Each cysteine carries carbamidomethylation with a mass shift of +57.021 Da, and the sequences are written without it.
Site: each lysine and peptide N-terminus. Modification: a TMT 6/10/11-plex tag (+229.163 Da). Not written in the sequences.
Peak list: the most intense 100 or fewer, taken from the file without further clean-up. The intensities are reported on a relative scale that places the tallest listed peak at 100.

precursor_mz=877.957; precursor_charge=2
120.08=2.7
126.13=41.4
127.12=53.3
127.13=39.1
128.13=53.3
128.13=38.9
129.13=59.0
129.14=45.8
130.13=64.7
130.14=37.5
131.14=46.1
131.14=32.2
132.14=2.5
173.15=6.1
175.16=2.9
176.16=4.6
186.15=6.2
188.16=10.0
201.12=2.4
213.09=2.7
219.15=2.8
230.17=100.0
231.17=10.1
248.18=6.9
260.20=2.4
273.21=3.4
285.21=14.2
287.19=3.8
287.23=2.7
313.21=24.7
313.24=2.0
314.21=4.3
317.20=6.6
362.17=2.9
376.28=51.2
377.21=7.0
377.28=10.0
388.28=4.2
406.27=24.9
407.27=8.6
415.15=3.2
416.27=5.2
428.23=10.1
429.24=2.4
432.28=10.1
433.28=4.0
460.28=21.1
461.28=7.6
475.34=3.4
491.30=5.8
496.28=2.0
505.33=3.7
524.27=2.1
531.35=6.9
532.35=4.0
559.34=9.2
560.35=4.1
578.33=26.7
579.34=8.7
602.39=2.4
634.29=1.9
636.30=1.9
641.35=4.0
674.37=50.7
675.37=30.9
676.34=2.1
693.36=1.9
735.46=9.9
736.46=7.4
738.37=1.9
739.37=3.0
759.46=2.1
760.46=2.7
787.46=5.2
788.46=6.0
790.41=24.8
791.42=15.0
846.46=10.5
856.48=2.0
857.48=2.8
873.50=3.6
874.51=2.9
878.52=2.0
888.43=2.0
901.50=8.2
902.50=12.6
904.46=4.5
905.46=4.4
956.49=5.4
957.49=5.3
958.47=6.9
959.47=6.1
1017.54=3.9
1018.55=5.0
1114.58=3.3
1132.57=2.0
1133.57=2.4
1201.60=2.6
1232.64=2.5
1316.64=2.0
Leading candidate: M[+15.9949]FVDLNPDSDK
Probability correct: 0.99
Modifications: oxidation on M1 | Calculated monoisotopic mass: 1753.8962 Da | Backbone bonds with an ion: 10 of 10 | Measured neutral mass: 1753.899 Da
Assignments:
mz,ion
230.17,tag ion
130.13,reporter
129.13,reporter
127.12,reporter
128.13,reporter
376.28,y1+
674.37,b4-CH4SO+
131.14,reporter
129.14,reporter
126.13,reporter
127.13,reporter
128.13,reporter
130.14,reporter
131.14,reporter
675.37,b4-CH4SO+ isotope
578.33,y3+
790.41,y5+
460.28,b2-CH4SO+
791.42,y5+ isotope
231.17,tag ion isotope
377.28,y1+ isotope
559.34,b3-CH4SO+
579.34,y3+ isotope
901.50,b6-CH4SO+
461.28,b2-CH4SO+ isotope
377.21,b1+
491.30,y2+
787.46,b5-CH4SO+
1018.55,y7+ isotope
904.46,y6+
905.46,y6+ isotope
560.35,b3-CH4SO+ isotope
1017.54,y7+
415.15,int(PDSD)
362.17,int(FVD)
120.08,Imm-F
132.14,reporter isotope
1133.57,y8+ isotope
524.27,b2+
676.34,y4-NH3+
496.28,a2+
1132.57,y8+
693.36,y4+
738.37,b4+

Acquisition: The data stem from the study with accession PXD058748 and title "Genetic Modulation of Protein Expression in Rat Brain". Origin (species): Rattus norvegicus. Conditions of this sample: material: whole brain. Protein cleavage by trypsin. Fragmentation: HCD; instrument: Orbitrap Fusion.